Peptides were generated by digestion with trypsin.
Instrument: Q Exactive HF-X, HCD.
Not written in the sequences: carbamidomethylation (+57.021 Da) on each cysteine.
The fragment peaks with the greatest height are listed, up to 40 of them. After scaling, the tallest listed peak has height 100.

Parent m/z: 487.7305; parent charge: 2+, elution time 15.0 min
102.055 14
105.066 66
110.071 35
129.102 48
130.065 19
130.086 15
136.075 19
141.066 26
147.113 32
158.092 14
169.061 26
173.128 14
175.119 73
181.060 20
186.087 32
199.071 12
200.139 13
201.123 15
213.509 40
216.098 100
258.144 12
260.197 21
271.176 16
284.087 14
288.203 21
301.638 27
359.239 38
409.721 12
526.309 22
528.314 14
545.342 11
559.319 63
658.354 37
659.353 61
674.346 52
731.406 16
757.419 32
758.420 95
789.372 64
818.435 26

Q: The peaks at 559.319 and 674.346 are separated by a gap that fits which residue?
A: The gap amounts to 115.027; the matching residue is aspartate (D) at residue mass 115.027.

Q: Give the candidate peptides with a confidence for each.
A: ANDDAEALR (prob. 0.99)

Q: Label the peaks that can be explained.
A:
ion	m/z
imm. E	102.055
a2	158.092
b2-NH3	169.061
y1	175.119
b2	186.087
y2-NH3	271.176
b3-NH3	284.087
y2	288.203
y3	359.239
y5	559.319
y6	674.346
y7	789.372

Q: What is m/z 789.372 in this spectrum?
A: Peak m/z 789.372 -> y7: the last 7 residues (DDAEALR), charge 1+.

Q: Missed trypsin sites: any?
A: Missed cleavages: none.

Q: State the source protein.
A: Annexin (LOC398472, Q7ZY99), residues 47 to 55 (shared; other genes: 1).

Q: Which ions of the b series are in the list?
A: b2.